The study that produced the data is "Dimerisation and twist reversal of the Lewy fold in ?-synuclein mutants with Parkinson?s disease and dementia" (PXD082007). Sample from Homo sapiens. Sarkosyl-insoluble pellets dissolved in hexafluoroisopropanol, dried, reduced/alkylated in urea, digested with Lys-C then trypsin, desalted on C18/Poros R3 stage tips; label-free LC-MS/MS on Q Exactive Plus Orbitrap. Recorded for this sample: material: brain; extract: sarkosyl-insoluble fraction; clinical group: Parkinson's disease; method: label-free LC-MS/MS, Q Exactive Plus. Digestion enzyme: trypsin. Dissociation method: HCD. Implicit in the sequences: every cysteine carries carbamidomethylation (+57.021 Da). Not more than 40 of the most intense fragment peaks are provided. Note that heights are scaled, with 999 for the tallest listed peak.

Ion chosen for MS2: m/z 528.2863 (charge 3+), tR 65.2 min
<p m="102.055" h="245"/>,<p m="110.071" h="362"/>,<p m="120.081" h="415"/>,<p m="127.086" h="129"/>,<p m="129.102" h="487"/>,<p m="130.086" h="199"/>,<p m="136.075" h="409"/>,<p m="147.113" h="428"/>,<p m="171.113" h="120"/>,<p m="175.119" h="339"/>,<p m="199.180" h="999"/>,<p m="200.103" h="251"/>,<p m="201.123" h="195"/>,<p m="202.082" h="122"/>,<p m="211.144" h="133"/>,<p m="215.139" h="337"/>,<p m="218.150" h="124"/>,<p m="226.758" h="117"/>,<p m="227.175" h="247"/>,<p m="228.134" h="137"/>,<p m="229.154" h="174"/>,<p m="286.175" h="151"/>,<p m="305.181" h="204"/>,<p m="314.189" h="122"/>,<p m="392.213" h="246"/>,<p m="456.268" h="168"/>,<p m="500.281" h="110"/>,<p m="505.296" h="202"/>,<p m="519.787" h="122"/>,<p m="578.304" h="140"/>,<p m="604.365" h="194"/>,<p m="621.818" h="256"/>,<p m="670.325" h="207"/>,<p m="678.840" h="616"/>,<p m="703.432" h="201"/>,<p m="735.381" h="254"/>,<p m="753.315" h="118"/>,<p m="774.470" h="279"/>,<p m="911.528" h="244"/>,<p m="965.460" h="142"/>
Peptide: ILNSDEHAVVISSAK (confident, 99%)
Formula: C68H115N19O24
Precursor mass error: +0.5 ppm
Share of listed intensity explained: 69%
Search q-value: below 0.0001
From protein: Diacylglycerol kinase eta (DGKH, Q86XP1)
Location: 499-513
Stretches of unproven order: D5-E6
What each peak is: {"y1": 147.113, "y2": 218.150, "y3": 305.181, "y4": 392.213, "y5": 505.296, "y6": 604.365, "y7": 703.432, "y8": 774.470, "y9": 911.528, "y9++": 456.268, "y11++": 578.304, "y12++": 621.818, "y13++": 678.840, "y14++": 735.381, "b2": 227.175, "y1-H2O": 129.102, "y1-NH3": 130.086, "y2-NH3": 201.123, "y13-NH3++": 670.325, "a2": 199.180, "internal-AV": 171.113, "internal-NS": 202.082, "internal-LN": 228.134, "imm. E": 102.055, "imm. H": 110.071}